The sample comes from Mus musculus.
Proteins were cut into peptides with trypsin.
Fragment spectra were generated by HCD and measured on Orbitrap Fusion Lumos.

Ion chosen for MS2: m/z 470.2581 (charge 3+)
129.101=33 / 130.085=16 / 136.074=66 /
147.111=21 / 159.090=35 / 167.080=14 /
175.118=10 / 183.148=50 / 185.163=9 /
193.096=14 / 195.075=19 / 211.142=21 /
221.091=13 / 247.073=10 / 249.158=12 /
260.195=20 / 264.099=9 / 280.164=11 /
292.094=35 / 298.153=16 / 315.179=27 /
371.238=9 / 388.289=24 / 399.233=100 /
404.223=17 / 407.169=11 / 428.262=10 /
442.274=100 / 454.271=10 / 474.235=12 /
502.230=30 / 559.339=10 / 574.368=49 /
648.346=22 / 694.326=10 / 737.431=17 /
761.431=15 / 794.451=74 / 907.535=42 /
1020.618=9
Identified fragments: 129.101 is y_1-H2O, 130.085 is y_1-NH3, 136.074 is immonium Y, 147.111 is y_1, 159.090 is immonium W, 183.148 is int PI-CO, 193.096 is int GY-CO, 211.142 is int PI, 221.091 is int GY, 260.195 is y_2, 264.099 is a_2, 292.094 is b_2, 315.179 is int WK, 388.289 is y_3, 407.169 is int GYW, 428.262 is int WKI, 454.271 is y_7++, 474.235 is a_4, 502.230 is b_4, 559.339 is y_9++, 574.368 is y_4, 737.431 is y_5, 794.451 is y_6, 907.535 is y_7, 1020.618 is y_8
Best candidate: [Carbamidomethyl]-M[Oxidation]SPILGYWKIK
Certainty: likely
Observed mass: 1407.752 Da